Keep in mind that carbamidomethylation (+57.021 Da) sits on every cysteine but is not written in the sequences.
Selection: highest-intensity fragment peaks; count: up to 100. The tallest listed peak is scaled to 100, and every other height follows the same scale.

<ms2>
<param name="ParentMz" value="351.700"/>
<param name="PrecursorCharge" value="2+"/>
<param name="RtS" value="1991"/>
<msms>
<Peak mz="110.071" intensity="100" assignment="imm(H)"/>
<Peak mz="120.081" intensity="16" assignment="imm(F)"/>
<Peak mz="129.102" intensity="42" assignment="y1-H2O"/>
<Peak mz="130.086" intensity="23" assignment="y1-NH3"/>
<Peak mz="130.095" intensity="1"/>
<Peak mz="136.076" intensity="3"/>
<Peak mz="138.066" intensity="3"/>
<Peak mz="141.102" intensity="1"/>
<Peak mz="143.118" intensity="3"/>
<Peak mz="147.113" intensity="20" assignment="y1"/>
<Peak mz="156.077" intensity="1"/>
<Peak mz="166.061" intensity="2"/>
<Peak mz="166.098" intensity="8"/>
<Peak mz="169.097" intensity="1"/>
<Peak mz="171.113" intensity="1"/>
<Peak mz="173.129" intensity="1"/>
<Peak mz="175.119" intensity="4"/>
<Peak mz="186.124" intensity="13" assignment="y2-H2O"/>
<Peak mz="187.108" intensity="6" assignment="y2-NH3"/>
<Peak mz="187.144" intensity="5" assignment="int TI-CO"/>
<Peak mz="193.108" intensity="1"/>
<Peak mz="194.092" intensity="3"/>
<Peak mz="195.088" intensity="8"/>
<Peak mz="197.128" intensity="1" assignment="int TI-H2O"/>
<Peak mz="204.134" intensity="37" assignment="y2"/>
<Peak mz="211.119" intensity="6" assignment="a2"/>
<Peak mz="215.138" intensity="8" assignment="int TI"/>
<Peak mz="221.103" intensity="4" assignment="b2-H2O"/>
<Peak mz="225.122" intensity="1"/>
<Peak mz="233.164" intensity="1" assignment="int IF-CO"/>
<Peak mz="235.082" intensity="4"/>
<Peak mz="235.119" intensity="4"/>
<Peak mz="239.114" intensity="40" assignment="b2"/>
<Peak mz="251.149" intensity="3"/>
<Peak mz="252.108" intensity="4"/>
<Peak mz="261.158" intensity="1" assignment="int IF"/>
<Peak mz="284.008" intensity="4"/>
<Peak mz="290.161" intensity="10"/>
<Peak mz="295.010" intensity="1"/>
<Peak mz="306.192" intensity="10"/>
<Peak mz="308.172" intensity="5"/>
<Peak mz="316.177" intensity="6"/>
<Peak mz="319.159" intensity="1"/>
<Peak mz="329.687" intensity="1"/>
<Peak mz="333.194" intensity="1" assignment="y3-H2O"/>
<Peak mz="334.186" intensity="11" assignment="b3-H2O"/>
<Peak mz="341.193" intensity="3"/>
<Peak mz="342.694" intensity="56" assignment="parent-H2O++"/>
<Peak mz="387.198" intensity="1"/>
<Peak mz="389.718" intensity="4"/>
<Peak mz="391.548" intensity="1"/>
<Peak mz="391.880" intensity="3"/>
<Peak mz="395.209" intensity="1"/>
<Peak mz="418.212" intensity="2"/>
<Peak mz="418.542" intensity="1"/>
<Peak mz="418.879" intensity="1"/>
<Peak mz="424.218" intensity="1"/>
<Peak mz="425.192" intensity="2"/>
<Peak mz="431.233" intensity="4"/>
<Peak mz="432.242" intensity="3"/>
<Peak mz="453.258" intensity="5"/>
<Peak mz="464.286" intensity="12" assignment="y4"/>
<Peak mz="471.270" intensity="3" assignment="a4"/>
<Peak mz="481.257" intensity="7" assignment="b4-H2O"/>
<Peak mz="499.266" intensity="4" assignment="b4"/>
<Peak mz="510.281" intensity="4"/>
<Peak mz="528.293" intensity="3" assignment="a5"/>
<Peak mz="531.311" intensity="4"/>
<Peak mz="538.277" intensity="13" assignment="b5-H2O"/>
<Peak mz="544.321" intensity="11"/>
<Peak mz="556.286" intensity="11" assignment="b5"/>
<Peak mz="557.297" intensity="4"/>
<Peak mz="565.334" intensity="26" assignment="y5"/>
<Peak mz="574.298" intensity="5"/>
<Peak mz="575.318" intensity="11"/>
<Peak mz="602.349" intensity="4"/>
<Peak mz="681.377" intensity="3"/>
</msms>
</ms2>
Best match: HTIFGK
Est. probability: 0.85
Runners-up: n/a
Modified residues: none
Calculated monoisotopic mass: 701.3861 Da
Intensity explained: 73%
Cleavages seen: 4 of 5
Protein match: Spliceosome-associated protein CWC27 homolog (CWC27, Q6UX04)
Residues: 127-132
Stretches of unproven order: I3-F4

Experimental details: The biological source of the sample is Homo sapiens. The proteins underwent trypsin digestion. Acquired with HCD fragmentation.